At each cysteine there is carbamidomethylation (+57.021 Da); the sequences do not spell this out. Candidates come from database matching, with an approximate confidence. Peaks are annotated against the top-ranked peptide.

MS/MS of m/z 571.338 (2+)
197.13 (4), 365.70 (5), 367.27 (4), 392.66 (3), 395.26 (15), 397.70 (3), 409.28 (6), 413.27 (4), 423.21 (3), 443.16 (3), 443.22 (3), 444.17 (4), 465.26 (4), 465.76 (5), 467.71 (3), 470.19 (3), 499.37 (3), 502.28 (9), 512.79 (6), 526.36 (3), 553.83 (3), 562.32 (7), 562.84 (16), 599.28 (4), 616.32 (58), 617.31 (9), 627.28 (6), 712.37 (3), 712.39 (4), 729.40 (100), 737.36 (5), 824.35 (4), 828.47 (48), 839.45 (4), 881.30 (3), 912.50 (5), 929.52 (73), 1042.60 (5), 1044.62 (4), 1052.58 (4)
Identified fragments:
- 502.28: y4
- 616.32: y5 +N
- 729.40: y6 +I
- 828.47: y7 +V
- 929.52: y8 +T
- 465.26: y8^2+
- 1042.60: y9 +L
- 413.27: b4
- 526.36: b5 +I
- 599.28: y5-NH3
- 712.37: y6-NH3
- 912.50: y8-NH3
- 512.79: y9-H2O^2+
- 395.26: b4-H2O
- 562.32: prec-H2O^2+
- 465.76: y8^2+ 13C
Sequence: VLTVINAQQR - 99%
Mods: none | Elemental formula: C49H88N16O15 | Theoretical neutral mass: 1140.6615 Da | Cleavages seen: 6 of 9 | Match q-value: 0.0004 | Precursor neutral mass: 1140.661 Da | Stretches of unproven order: A7-R10

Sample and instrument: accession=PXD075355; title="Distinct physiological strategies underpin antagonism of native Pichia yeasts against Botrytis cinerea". Species listed for the study: Pichia kudriavzevii and Pichia kluyveri. Experimental condition: material: cells from culture; treatment: mono-culture. Proteolysis was carried out with trypsin. The instrument used was timsTOF Pro.